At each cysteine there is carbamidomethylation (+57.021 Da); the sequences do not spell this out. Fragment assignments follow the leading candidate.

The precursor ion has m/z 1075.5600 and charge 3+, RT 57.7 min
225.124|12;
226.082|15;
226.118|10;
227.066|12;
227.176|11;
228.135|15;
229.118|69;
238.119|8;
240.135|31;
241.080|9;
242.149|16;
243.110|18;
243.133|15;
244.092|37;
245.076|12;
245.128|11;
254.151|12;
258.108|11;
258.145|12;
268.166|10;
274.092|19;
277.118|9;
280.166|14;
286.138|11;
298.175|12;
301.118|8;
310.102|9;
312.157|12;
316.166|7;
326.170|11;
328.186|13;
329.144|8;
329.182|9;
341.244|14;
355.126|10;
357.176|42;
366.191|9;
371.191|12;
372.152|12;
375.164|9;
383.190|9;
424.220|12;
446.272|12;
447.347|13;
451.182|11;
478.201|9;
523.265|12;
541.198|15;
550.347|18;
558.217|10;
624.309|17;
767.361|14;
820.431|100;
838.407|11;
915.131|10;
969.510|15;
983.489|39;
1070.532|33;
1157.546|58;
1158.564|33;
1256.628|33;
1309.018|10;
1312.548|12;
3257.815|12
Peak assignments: [(523.265, "y5"), (624.309, "y6 +T"), (820.431, "y8 +PV"), (983.489, "y9 +Y"), (1070.532, "y10 +S"), (1157.546, "y11 +S"), (1256.628, "y12 +V"), (229.118, "b2 +ID"), (767.361, "b7-NH3"), (240.135, "int. LGS-H2O"), (242.149, "int. AIG"), (258.145, "int. LGS"), (280.166, "int. PVT-H2O"), (298.175, "int. PVT"), (329.182, "int. LTN"), (371.191, "int. QEL"), (372.152, "int. NQE")]
Proposed peptide: IDANQELLAIGLTNMLGSLVSSYPVTGSFGR at M+1 - 0.75; else IDAN[Deamidated]QELLAIGLTNMLGSLVSSYPVTGSFGR - 0.05
Observed mass: 3223.658 Da (M+1 peak)

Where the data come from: The analysed material came from Homo sapiens. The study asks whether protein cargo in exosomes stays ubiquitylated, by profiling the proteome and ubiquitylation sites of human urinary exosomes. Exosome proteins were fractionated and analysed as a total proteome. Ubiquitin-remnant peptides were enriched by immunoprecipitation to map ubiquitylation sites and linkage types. The sample: material: urinary exosomes. The proteins underwent trypsin digestion. Fragmentation by HCD.